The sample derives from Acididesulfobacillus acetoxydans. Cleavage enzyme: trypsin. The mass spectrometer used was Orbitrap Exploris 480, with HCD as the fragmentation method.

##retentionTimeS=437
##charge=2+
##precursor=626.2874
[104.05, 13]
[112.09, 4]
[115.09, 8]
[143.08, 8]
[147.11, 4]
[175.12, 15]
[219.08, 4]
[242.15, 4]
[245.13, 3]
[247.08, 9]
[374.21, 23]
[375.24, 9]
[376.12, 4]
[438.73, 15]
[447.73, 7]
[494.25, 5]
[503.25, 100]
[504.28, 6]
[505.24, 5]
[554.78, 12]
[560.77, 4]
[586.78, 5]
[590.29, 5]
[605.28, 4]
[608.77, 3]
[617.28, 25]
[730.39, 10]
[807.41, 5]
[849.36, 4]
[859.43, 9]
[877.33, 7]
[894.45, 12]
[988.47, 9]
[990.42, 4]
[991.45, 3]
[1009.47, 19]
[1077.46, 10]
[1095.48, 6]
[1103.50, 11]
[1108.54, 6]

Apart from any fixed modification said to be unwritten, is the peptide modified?
Negative.

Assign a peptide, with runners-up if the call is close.
MDEESRELSR
P(correct): 99%

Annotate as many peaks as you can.
ion	m/z
immonium M	104.05
immonium R-NH3	112.09
y1	175.12
a2	219.08
y2-NH3	245.13
b2	247.08
y6 2+	374.21
y3	375.24
b3	376.12
y7 2+	438.73
y8-H2O 2+	494.25
y8 2+	503.25
y4	504.28
y9 2+	560.77
precursor-H2O 2+	617.28
y6-NH3	730.39
y7-NH3	859.43
y8-NH3	988.47
b8	990.42
b9	1077.46
y9-NH3	1103.50